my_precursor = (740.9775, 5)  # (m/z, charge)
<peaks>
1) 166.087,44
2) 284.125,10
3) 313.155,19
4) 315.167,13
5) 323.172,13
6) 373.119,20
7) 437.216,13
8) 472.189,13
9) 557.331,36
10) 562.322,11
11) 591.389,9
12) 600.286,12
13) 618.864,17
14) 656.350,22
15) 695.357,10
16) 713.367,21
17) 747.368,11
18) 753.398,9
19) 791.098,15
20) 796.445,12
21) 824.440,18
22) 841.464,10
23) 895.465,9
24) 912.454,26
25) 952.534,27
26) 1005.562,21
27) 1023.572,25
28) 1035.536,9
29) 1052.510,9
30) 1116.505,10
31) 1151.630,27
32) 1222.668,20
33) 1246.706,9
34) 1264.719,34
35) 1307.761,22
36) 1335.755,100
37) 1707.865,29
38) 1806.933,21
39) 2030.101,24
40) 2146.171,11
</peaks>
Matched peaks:
166.09  y1+
284.13  internal-GPE
313.16  y2+
315.17  y5++
323.17  internal-PPQ
373.12  internal-PC[+57.0215]D
437.22  internal-PPQN
472.19  internal-PC[+57.0215]DV
600.29  internal-PC[+57.0215]DVK
656.35  b6+
713.37  internal-PC[+57.0215]DVKL
753.40  b7+
796.45  a8+
824.44  b8+
895.47  b18-NH3++
912.45  y8+
952.53  b9+
1005.56  b10-H2O+
1023.57  b10+
1052.51  y10-CH4SO+
1116.51  y10+
1151.63  b12+
1246.71  b13-H2O+
1264.72  b13+
1307.76  a14+
1335.76  b14+
1707.87  b17+
1806.93  b18+
2030.10  b20-H2O+
Possible sequences:
* ENRKGAPAKAGAIAPC[+57.0215]DVKLPPQNTGM[+15.9949]GPEKTSFF: probable
PTMs: carbamidomethylation on C16 and oxidation on M27 | Chemical formula: C161H258N46O50S2 | Calculated monoisotopic mass: 3699.8501 Da | Precursor error: +0.3 ppm | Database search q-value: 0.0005 | Observed mass: 3699.851 Da | Order taken from the database: E1-A6, G11-A12, P15-D17, K19-T25, G26-M27, G28-E30, K31-S33

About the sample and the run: Biological source: Caenorhabditis elegans. Conditions of this sample: strain: syp-4::ha(ie29); gfp::cosa-1(meIs8); genotype: HA-tagged SYP-4, GFP-tagged COSA-1; material: meiotic nuclei from germline; time: young adult (48 hours after L1); medium: peptone-enriched nematode growth medium with E. coli OP50; treatment: bait: anti-HA antibody (SYP-4::HA); extract: anti-HA immunoprecipitation, in-gel digestion. The digest was prepared with chymotrypsin.